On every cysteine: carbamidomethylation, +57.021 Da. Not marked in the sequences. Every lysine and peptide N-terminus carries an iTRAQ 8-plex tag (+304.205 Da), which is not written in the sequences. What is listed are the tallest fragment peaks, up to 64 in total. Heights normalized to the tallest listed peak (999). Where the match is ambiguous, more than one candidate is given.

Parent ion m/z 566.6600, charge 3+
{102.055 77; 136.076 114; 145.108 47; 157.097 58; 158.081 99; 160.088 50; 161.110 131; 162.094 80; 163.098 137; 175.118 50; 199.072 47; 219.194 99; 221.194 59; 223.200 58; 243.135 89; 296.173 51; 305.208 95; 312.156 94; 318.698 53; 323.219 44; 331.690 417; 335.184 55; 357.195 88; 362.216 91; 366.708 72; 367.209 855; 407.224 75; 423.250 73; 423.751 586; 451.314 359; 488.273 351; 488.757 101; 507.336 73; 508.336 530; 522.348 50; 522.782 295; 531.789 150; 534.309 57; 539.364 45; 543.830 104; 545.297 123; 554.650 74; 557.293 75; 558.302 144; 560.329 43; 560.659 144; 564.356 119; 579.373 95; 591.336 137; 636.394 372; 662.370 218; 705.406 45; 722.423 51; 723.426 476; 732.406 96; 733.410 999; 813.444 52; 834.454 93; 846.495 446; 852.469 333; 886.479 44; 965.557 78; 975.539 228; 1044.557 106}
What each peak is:
  451.314 y1
  508.336 y2
  636.394 y4
  318.698 y4(2+)
  723.426 y5
  362.216 y5(2+)
  852.469 y6
  965.557 y7
  591.336 b3
  662.370 b4
  733.410 b5
  846.495 b6
  975.539 b7
  705.406 y5-H2O
  834.454 y6-H2O
  1044.557 b8-H2O
  560.659 precursor-H2O(3+)
  102.055 immonium E
  305.208 intact tag
Candidate: SAQAAIESAGGK, 95%
Elemental formula: C58[13C]14H124N20[15N]2O24; Monoisotopic mass: 1696.9569 Da; Precursor error: +0.7 ppm; Share of listed intensity explained: 46%; Bond coverage: 8 of 11; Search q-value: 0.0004; Protein: Large ribosomal subunit protein uL15/eL18 domain-containing protein (PTTT1_LOCUS48190, A0A8J9X6P0); Taxon: Phaeodactylum tricornutum; Neutral mass: 1696.958 Da; Order not fixed by the main ion series: S1-Q3, A9-G10

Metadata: Sampled organism(s): Phaeodactylum tricornutum. Sample conditions: material: cells. Proteins were cut into peptides with trypsin. Tandem mass spectra were obtained on LTQ Orbitrap Velos.